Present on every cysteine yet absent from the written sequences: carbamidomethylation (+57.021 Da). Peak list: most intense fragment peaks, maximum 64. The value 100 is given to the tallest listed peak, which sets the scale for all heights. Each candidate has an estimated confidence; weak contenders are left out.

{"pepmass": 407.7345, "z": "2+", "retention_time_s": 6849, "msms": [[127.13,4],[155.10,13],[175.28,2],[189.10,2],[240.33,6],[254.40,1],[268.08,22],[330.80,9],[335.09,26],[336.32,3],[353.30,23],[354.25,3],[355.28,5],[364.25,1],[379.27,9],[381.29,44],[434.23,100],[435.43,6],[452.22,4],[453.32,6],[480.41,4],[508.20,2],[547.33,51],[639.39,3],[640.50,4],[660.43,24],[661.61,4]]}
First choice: GPLIVCR
Confidence in the match: very high
Next best: none close
Mods: only the fixed ones
Elemental formula: C35H63N11O9S
Monoisotopic mass: 813.4531 Da
Error: +1.7 ppm
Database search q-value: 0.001
Order not shown by the fragments: none
Peak annotations:
- a2, 127.13
- b2, 155.10
- y1, 175.28
- a3, 240.33
- b3, 268.08
- y5^2, 330.80
- y2, 335.09
- a4, 353.30
- y6^2, 379.27
- b4, 381.29
- y3, 434.23
- b5, 480.41
- y4, 547.33
- b6, 640.50
- y5, 660.43
- y5 M+1, 661.61

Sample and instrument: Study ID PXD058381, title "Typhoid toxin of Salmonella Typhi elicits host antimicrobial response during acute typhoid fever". The sample material stems from Homo sapiens. Recorded for this sample: material: blood plasma, immunodepleted of 14 abundant proteins. Peptides were produced with trypsin as the protease. Measured on LTQ Orbitrap Elite (CID). The fragment scans are low resolution (about ±0.5 m/z).